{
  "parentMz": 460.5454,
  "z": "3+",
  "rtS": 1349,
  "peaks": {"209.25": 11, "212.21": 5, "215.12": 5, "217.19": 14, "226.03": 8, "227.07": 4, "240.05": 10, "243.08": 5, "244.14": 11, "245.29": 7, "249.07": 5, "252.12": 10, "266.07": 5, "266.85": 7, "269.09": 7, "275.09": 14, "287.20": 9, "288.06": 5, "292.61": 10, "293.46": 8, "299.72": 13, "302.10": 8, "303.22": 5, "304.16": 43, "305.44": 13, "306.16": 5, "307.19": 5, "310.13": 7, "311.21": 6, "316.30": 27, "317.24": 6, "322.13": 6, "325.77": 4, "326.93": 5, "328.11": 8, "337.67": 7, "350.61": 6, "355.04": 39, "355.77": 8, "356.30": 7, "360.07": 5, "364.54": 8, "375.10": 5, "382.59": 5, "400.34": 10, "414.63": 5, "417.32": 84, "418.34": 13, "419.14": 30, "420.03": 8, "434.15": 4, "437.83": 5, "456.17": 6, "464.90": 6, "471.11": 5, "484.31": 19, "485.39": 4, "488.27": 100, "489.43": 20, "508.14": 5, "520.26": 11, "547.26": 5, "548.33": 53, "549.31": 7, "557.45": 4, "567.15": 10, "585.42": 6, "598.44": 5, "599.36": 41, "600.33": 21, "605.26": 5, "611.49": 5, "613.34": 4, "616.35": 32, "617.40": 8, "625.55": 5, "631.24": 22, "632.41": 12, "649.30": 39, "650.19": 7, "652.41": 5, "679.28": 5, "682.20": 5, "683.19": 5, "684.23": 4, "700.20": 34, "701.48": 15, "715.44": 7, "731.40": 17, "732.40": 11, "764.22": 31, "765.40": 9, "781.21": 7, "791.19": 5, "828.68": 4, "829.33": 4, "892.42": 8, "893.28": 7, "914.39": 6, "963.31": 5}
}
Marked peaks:
209.25 y3++
275.09 b4++
287.20 y2-NH3 or b2-NH3
299.72 y5-H2O++
304.16 y2 or b2
316.30 b5-H2O++
417.32 y3
418.34 y3 M+1
419.14 b3
420.03 b3 M+1
488.27 y4
489.43 y4 M+1
520.26 a4
548.33 b4
549.31 b4 M+1
616.35 y5
617.40 y5 M+1
631.24 b5-H2O
632.41 b5-H2O M+1
649.30 b5
650.19 b5 M+1
731.40 y6
764.22 b6
765.40 b6 M+1
892.42 b7
963.31 b8
Match: RM[+15.9949]DETDQAIER, probability 99%
Modifications: oxidation on M2
Theoretical neutral mass: 1378.6147 Da
Explained intensity: 51%
Precursor neutral mass: 1378.614 Da
Stretches of unproven order: R1-D3, I9-R11

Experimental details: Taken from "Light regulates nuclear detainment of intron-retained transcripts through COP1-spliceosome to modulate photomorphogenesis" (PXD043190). The analysed material came from Arabidopsis thaliana. The sample: genotype: DCS6 overexpression (YFP tag); treatment: immunoprecipitation bait DCS6 (YFP tag). Proteolytic enzyme: trypsin. Instrument = Orbitrap Fusion; fragmentation = HCD. The fragment scans are low resolution (about ±0.5 m/z).